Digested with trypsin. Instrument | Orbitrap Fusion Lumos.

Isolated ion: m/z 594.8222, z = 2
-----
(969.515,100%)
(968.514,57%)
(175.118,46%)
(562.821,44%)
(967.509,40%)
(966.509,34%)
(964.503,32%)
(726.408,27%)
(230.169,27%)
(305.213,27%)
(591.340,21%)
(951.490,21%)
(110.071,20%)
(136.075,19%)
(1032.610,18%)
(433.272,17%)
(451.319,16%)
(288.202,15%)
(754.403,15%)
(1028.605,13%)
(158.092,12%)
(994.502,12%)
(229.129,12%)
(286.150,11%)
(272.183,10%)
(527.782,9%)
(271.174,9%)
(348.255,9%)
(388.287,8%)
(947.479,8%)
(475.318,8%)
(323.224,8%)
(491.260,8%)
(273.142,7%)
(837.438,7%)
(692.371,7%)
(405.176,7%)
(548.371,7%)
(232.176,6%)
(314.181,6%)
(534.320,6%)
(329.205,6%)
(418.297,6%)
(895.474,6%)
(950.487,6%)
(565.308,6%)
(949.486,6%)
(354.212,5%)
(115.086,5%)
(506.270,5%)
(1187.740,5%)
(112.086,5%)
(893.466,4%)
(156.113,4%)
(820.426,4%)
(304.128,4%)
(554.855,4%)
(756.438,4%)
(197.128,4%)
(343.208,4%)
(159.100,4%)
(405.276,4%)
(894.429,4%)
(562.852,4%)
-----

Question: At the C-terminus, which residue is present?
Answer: Arginine, i.e. R.

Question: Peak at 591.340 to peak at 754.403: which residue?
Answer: The observed gap, 163.063, agrees with the residue mass of tyrosine (Y), 163.063.

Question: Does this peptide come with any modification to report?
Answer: Yes. On the peptide: a TMTpro tag on the N-terminus and oxidation on M5.

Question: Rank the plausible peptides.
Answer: (+304.21)-QTGYM(+15.99)LR
Estimated confidence: 99%

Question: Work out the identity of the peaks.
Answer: 175.118 [y1+ +R], 288.202 [y2+ +L], 433.272 [b1+ +(+304.21)-Q], 534.320 [b2+ +T], 591.340 [b3+ +G], 754.403 [b4+ +Y], 158.092 [y1-NH3+], 271.174 [y2-NH3+], 692.371 [y6-CH4SO+], 837.438 [b5-CH4SO+], 405.276 [a1+], 726.408 [a4+], 562.821 [precursor-CH4SO++], 112.086 [Imm-R-NH3], 136.075 [Imm-Y], 305.213 [tag ion]

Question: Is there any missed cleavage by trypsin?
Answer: Zero.

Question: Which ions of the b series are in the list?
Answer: b1, b2, b3 and b4.

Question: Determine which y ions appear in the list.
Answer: y1 and y2.